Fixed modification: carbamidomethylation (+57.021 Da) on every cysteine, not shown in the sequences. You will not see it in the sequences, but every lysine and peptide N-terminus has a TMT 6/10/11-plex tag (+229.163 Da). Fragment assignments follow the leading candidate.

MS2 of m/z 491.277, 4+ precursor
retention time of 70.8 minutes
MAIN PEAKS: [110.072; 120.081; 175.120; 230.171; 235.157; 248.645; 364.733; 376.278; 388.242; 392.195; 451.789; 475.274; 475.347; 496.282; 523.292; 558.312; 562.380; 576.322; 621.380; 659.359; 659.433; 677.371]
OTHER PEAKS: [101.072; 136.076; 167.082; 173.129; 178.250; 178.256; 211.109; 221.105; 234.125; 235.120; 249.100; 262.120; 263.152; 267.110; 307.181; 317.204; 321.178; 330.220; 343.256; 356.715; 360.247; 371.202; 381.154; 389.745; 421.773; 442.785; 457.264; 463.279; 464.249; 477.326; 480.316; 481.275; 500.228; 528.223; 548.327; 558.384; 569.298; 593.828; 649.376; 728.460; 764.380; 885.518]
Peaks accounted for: y1 (376.28), y2 (475.35), y3 (562.38), y4 (659.43), y4^2 (330.22), y8^2 (593.83), b1 (317.20), b2 (388.24), b3 (475.27), b4 (576.32), b5 (677.37), y5-H2O^2 (389.75), b3-H2O (457.26), b4-H2O (558.31), b5-H2O (659.36), a2 (360.25), a4 (548.33), a5 (649.38), int(FN-CO) (234.13), int(HP) (235.12), int(EH-H2O) (249.10), int(FN) (262.12), int(EH) (267.11), int(NEH) (381.15), int(FNEH) (528.22), imm(H) (110.07), imm(F) (120.08), cleaved tag (230.17)
ID: SASTTVFNEHPSVK
Match probability: 99%
Also possible: none in contention
Mods: only the fixed ones
Formula: C81[13C]8H142N20[15N]2O27
Monoisotopic mass: 1961.0624 Da
Matched intensity: 53%
Bond coverage: 10 of 13
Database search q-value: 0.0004
Source protein: LPXTG-motif cell wall anchor domain protein (Dhaf_4303, B8FUN8)
Location: 1931-1944
Residues the ladder does not order: F7-H10

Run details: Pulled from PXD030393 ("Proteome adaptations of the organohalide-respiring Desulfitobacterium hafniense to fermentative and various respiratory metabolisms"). Species: Desulfitobacterium hafniense DCB-2. The sample: strain: DCB-2; material: cells; extract: OFF-Gel peptide fraction; fraction: 09. Proteins were proteolysed with trypsin. The instrument in this experiment was Orbitrap Fusion Lumos; ions were fragmented by HCD.